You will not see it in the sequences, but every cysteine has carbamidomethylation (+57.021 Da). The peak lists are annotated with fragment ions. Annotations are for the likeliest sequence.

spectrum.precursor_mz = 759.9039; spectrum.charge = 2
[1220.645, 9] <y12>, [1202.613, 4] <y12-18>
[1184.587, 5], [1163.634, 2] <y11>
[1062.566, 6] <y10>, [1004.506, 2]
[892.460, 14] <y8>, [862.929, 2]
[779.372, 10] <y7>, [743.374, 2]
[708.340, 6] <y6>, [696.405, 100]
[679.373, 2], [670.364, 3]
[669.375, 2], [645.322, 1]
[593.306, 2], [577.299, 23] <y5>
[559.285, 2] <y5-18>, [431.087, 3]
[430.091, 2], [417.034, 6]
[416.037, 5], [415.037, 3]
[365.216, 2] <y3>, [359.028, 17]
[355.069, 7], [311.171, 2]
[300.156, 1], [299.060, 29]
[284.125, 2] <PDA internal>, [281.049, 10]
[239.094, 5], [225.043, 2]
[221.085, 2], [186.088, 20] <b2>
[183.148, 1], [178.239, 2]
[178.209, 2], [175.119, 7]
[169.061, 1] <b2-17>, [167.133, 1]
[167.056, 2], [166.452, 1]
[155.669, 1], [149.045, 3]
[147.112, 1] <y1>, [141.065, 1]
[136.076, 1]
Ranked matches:
1) ANIGTGILAMPDAFK [confident, 99%]
Modifications: none; Formula: C68H111N17O20S; Theoretical neutral mass: 1517.7912 Da; Intensity explained: 30%; Bond coverage: 10 of 14; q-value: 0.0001; Source protein: Proton-coupled amino acid transporter-like protein CG1139 (LOC113497551, A0A7E5VX76); Protein positions: 65-79

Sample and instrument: The study covers Spodoptera frugiperda and Trichoplusia ni. Sample conditions: strain: High Five; material: cells; extract: tryptic peptides, high pH reversed-phase prefractionated; method: MaxQuant Andromeda peak list, HCD FTMS. Proteins were subjected to digestion with trypsin. The software merged each recognised isotope cluster into one peak at charge 1.